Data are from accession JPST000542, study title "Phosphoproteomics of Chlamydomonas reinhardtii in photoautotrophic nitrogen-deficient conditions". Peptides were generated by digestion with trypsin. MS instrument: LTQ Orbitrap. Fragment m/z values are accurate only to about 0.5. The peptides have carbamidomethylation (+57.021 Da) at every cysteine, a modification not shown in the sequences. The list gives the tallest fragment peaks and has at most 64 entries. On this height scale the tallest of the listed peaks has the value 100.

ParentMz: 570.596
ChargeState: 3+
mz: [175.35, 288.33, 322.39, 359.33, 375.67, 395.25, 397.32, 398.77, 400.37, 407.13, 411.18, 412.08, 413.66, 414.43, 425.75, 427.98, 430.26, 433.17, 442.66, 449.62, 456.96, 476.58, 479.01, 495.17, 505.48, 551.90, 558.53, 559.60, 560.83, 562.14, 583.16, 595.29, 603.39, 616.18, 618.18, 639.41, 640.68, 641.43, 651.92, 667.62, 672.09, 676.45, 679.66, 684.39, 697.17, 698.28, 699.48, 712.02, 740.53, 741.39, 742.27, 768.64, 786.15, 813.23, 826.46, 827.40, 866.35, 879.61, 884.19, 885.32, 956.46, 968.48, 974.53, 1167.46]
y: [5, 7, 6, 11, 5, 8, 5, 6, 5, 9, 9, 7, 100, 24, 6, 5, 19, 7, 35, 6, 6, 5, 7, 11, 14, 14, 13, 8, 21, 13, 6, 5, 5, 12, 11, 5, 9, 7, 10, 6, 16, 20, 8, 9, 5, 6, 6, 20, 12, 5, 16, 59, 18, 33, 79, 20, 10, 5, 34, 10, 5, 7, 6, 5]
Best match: TS[+79.9663]ETGGEAAPGELAALR
Confidence: uncertain, 50%
Other candidates: TSET[+79.9663]GGEAAPGELAALR [outside chance, 35%]; T[+79.9663]SETGGEAAPGELAALR [outside chance, 15%]
Fragment assignments for the first candidate: y(8)++ = 413.66, y(8) = 826.46, b(16)++ = 768.64, b(9)++ = 442.66, b(9) = 884.19, b(8) = 813.23, b(15)++ = 712.02, y(8) 13C = 827.40, b(14)++ = 676.45, y(4) = 430.26, b(7) = 742.27, y(3) = 359.33, b(9) 13C = 885.32, b(9)-H2O = 866.35, b(13)++ = 640.68, b(8)++ = 407.13, y(2) = 288.33, y(10) = 968.48, b(12) = 1167.46, b(6)-H2O = 595.29